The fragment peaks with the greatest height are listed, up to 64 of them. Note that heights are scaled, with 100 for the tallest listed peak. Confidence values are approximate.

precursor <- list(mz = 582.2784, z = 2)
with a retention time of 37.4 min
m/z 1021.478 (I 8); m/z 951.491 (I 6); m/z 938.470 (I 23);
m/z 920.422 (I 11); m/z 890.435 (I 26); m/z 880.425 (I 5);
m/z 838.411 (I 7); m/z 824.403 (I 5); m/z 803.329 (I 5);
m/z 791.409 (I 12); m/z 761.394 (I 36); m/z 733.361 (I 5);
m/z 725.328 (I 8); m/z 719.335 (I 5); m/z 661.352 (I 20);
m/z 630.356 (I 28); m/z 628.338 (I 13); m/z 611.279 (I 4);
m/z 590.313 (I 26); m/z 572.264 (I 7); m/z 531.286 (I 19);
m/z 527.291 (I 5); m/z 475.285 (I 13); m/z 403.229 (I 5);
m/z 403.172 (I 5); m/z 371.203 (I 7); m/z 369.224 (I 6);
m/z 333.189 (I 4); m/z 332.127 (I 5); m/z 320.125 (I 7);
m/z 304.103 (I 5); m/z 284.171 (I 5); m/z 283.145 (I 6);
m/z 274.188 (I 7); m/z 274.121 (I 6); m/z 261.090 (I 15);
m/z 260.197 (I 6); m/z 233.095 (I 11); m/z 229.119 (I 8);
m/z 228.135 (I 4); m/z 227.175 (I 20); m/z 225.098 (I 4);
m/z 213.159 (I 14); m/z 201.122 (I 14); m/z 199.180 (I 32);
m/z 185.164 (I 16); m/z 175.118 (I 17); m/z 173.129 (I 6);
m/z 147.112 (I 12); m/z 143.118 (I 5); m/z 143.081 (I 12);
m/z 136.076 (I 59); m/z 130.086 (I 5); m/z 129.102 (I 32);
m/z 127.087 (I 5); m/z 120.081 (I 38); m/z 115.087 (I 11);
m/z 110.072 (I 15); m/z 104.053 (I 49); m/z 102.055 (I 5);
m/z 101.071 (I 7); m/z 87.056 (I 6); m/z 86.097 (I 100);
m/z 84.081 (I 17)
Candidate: AAMEMVQEVR (prob. 0.99)
Calculated monoisotopic mass: 1162.5475 Da | Precursor error: -4.5 ppm | Intensity explained: 26% | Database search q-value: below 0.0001 | Source protein: Putative K(+)-stimulated pyrophosphate-energized sodium pump (hppA, A0ABU7IYM2) | Precursor neutral mass: 1162.542 Da | Stretches of unproven order: none
Assignments: 175.118 [y1] | 274.188 [y2] | 403.229 [y3] | 531.286 [y4] | 630.356 [y5] | 761.394 [y6] | 890.435 [y7] | 1021.478 [y8] | 143.081 [b2] | 274.121 [b3] | 115.087 [a2] | 332.127 [AME internal] | 101.071 [imm(Q)] | 102.055 [imm(E)] | 104.053 [imm(M)]
Likely co-fragmented peptide: ILFYTGVSHK (2+, m/z 582.82): 147.112 [y1] | 227.175 [b2] | 284.171 [y2] | 371.203 [y3] | 527.291 [y5] | 628.338 [y6] | 938.470 [y8]

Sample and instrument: The sample under study is from Maribacter sp. MAR_2009_72. The sample: strain: MAR_2009_72 (DSM 29384); material: cells; medium: HaHa_100V with 0.3 g/L casamino acids; treatment: galactose; dose: 2 g/L; time: harvest at OD600 0.25. Proteolysis was carried out with trypsin. The fragmentation method was HCD, and the measurements were made on Q Exactive HF.